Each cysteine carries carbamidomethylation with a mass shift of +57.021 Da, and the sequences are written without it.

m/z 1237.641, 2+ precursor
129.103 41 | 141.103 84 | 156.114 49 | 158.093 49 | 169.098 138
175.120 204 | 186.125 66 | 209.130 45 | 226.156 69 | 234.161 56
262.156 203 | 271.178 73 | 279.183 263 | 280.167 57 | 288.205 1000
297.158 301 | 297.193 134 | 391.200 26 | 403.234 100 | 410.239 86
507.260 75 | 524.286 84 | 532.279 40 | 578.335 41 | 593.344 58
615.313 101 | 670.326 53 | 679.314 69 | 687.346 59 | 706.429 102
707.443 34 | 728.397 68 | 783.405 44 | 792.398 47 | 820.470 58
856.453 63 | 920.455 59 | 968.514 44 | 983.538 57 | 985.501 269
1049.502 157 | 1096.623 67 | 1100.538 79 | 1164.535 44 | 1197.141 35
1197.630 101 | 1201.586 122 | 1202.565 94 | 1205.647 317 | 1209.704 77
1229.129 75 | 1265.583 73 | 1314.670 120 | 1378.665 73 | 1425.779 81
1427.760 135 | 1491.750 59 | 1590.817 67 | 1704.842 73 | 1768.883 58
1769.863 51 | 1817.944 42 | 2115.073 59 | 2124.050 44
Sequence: KPAPAQLNYLLTDEQIM[Oxidation]EDLR
Posterior probability: 99%
Mods: oxidation on M17 | Elemental formula: C108H176N28O36S | Matched intensity: 76% | Backbone bonds with an ion: 17 of 20 | Source protein: Sin3 histone deacetylase corepressor complex component SDS3 (SUDS3, Q9H7L9) | Residues: 201-221 | Observed mass: 2473.267 Da | Order not shown by the fragments: K1-P2, P4-Q6
Fragment ions:
288.21,y2
1205.65,precursor-CH4SO++
297.16,int(PAQ)
985.50,y8-CH4SO
279.18,b3-H2O
175.12,y1
1049.50,y8
169.10,int(PA)
297.19,b3
1314.67,y11-CH4SO
706.43,b7
615.31,y5-CH4SO
403.23,y3
524.29,int(PAQLN)
141.10,int(PA-CO)
1425.78,b13
1209.70,b11
1229.13,precursor-NH3++
1265.58,y10
1378.67,y11
271.18,y2-NH3
226.16,b2
679.31,y5
728.40,y6-CH4SO
1096.62,b10
1590.82,y13-CH4SO
856.45,y7-CH4SO
920.46,y7
1491.75,y12
687.35,int(PAQLNY)
820.47,b8
593.34,b6
280.17,b3-NH3
983.54,b9
158.09,y1-NH3
792.40,y6
209.13,b2-NH3
1164.54,y9
1817.94,y15-CH4SO
578.34,int(PAPAQL)
532.28,y4
391.20,int(LNY)

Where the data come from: The sample is from Homo sapiens. The protein sample was treated with trypsin for digestion. MS2 fragmentation method: HCD.